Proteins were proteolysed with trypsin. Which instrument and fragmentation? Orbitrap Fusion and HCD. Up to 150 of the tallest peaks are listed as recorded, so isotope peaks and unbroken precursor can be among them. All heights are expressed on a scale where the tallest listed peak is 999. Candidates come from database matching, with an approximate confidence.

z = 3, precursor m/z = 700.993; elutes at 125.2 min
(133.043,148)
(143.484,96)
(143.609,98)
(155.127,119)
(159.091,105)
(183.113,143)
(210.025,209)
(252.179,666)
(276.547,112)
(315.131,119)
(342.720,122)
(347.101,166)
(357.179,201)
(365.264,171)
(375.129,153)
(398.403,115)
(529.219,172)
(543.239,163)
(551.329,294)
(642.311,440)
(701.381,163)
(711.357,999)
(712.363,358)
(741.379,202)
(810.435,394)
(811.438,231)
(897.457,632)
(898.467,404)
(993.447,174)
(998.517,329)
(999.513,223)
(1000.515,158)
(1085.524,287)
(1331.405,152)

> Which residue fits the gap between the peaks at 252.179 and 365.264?
Peak-to-peak difference 113.085; matches leucine or isoleucine (L/I), residue mass 113.084.

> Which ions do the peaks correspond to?
y1 155.127
y2 252.179
y3 365.264
y5 551.329
y6 711.357
y7 810.435
y8 897.457
y9 998.517
y10 1085.524
b3 357.179
b5 543.239
b6 642.311
b7 741.379
internal DQA 315.131
internal C(+57.02)GE 347.101
imm C(cam) 133.043
y6 iso1 712.363
y7 iso1 811.438
y8 iso1 898.467
y9 iso1 999.513
y9 iso2 1000.515

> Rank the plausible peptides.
{"LDQADVVDC(+57.02)STSVC(+57.02)GELPK(+8.01)": 0.99}

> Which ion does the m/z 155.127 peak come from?
The ion y1 accounts for m/z 155.127: the last residue (K), charge 1+.

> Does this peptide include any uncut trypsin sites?
No site was missed.

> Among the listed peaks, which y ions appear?
y1, y2, y3, y5, y6, y7, y8, y9 and y10.